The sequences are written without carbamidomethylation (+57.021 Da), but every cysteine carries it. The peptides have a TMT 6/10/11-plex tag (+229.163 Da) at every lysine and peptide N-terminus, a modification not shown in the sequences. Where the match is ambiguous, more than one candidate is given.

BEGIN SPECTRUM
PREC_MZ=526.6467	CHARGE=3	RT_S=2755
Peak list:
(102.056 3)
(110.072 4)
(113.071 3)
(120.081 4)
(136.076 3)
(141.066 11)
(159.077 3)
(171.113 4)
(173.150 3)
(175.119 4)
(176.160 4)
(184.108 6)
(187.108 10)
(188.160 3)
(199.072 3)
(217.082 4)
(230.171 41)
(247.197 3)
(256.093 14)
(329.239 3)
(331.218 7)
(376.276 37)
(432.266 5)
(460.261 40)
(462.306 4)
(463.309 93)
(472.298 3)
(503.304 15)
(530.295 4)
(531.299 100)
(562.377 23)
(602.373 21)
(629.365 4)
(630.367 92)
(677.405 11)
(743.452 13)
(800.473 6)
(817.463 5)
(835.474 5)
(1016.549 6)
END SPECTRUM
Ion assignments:
376.276	y1
463.309	y2
562.377	y3
677.405	y4
835.474	y6
331.218	b1
460.261	b2
531.299	b3
630.367	b4
743.452	b5
800.473	b6
1016.549	b8
817.463	y6-H2O
432.266	a2
503.304	a3
602.373	a4
141.066	int. GT-H2O
159.077	int. GT
171.113	int. AV
187.108	int. VS
199.072	int. TD-H2O
217.082	int. TD
102.056	Imm-E
230.171	whole tag
Candidates, best first:
* TEAVIGTDVSK (0.99)
Mass error: +6.6 ppm; Matched intensity: 89%; Backbone bonds with an ion: 10 of 10; Source protein: Xin actin-binding repeat-containing protein 2 (Xirp2, Q4U4S6); Protein positions: 602-612; Protein's organism: Mus musculus; Precursor neutral mass: 1576.918 Da; Stretches of unproven order: none

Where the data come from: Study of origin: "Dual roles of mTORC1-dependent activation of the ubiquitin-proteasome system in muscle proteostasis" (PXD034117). Organism of origin: Mus musculus. Recorded for this sample: material: skeletal muscle. The digesting enzyme was trypsin. Mass spectrometer used: Q Exactive HF.